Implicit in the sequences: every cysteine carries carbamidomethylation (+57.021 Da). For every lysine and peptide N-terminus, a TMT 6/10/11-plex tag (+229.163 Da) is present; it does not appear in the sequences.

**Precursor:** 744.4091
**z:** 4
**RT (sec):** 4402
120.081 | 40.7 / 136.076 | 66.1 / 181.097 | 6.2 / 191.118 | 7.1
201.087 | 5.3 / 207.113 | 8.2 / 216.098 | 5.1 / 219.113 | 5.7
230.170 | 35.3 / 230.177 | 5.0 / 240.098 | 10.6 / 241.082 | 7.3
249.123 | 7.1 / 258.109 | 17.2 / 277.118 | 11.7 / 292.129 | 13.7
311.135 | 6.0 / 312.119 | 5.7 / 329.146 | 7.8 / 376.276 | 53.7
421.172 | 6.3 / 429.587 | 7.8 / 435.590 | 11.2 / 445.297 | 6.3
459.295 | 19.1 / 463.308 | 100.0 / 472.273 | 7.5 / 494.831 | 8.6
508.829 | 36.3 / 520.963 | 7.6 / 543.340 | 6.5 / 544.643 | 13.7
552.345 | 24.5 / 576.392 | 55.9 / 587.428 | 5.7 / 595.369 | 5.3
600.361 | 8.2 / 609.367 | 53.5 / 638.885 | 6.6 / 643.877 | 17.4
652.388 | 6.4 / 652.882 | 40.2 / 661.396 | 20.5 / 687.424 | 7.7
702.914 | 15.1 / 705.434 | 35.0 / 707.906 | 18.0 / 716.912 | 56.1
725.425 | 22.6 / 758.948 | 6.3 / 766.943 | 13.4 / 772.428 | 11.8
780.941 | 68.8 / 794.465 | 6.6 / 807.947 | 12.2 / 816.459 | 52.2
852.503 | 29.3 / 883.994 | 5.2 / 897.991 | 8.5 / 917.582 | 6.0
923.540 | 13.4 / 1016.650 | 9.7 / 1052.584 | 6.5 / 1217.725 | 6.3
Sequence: KQTTVSNSQQAYQEAFEISK, 0.99
Modifications: only the fixed ones
Calculated monoisotopic mass: 2973.6016 Da
Mass error: +1.9 ppm
Explained intensity: 84%
Backbone bonds with an ion: 17 of 19
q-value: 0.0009
Measured neutral mass: 2973.607 Da
Order taken from the database: Q2-T4
Peak assignments: 120.08 imm. F; 136.08 imm. Y; 191.12 internal AF-CO; 201.09 internal EA; 216.10 internal SQ; 219.11 internal AF; 230.17 whole tag; 240.10 internal QE-H2O; 249.12 internal FE-CO; 258.11 internal QE; 277.12 internal FE; 292.13 internal YQ; 311.14 internal QEA-H2O; 329.15 internal QEA; 376.28 y1; 421.17 internal YQE; 445.30 y2-H2O; 459.30 b4²⁺; 463.31 y2; 508.83 b5²⁺; 543.34 b6-H2O²⁺; 552.35 b6²⁺; 576.39 y3; 587.43 b1; 600.36 b7-H2O²⁺; 609.37 b7²⁺; 643.88 b8-H2O²⁺; 652.88 b8²⁺; 687.42 y4-H2O; 705.43 y4; 707.91 b9-H2O²⁺; 716.91 b9²⁺; 772.43 b10-NH3²⁺; 780.94 b10²⁺; 807.95 b11-NH3²⁺; 816.46 b11²⁺; 852.50 y5; 897.99 b12²⁺; 917.58 b4; 923.54 y6; 1016.65 b5; 1052.58 y7; 1217.73 b7

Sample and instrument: This sample is of Homo sapiens origin. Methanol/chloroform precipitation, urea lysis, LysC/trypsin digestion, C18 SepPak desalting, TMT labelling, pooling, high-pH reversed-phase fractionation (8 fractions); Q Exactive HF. Sample conditions: run type: fraction series; material: cells; fraction: 5. Cleaved with trypsin. Fragmentation was carried out by HCD, with Q Exactive HF as the instrument.